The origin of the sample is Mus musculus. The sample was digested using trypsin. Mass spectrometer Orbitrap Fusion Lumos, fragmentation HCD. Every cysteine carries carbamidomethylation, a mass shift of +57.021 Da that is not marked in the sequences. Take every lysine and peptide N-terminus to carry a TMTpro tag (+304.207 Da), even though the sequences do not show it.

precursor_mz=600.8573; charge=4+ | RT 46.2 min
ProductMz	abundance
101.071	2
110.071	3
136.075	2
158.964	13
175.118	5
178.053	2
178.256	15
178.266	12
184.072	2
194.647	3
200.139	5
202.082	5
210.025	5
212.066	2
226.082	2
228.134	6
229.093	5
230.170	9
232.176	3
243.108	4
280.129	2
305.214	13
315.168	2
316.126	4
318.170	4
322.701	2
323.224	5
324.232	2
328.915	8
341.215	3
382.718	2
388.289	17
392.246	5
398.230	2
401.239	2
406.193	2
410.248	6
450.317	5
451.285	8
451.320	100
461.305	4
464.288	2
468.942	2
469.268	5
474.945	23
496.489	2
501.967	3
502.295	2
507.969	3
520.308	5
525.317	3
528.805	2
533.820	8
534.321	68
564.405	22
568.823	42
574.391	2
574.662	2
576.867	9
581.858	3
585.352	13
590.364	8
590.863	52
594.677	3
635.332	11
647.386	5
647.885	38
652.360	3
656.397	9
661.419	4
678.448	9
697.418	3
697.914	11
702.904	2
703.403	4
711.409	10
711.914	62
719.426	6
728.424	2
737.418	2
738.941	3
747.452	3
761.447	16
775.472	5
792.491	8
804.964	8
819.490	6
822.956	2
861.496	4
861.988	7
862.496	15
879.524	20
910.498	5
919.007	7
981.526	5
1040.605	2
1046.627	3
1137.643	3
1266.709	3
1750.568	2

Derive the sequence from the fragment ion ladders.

The precursor appears at m/z 600.8573 with charge 4+; its neutral mass is 2399.400 Da.

y ladder (C-terminus first), start = water + proton (19.018):
y1 451.320: +432.302 = K(+304.21)
y2 564.405: +113.085 = L/I
y3 678.448: +114.043 = N
y4 792.491: +114.043 = N
y5 879.524: +87.033 = S
What remains between the final y ion and the whole peptide (MH+)? 1520.88 = a gap of unknown composition

b ladder, read from the N-terminal end, beginning with a proton (1.007):
b1 392.246: +391.239 = S with the terminal +304.21
b2 520.308: +128.062 = Q
b3 635.332: +115.024 = D

Across the two ladders, b 635.332 to the complement of y 879.524: 886.56 = a gap of unknown composition

Sequence with mass gaps: SQD{886.56}SNNLK. Leu and Ile weigh the same, so both are written L.

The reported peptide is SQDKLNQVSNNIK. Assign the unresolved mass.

The gap of 886.56 is K(tmtpro)LNQV, calculated 886.556.
The peptide's calculated mass is 2399.395 Da.

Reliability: 0.99
Ion assignments:
Imm-Q	101.071
int(SN-H2O)	184.072
int(LN-CO)	200.139
int(SN)	202.082
int(LN)	228.134
int(NN)	229.093
int(NQ)	243.108
cleaved tag	305.214
int(QVS)	315.168
int(SNN)	316.126
b1	392.246
y1	451.320
b2-H2O	502.295
b2	520.308
b4-H2O 2+	525.317
b4 2+	534.321
y2	564.405
b5-H2O 2+	581.858
b5 2+	590.863
b3	635.332
b6 2+	647.885
y3-NH3	661.419
y3	678.448
b7-H2O 2+	702.904
b7-NH3 2+	703.403
b7 2+	711.914
b8 2+	761.447
y4	792.491
b9 2+	804.964
b10 2+	861.988
y5-NH3	862.496
y5	879.524
b11-NH3 2+	910.498
b11 2+	919.007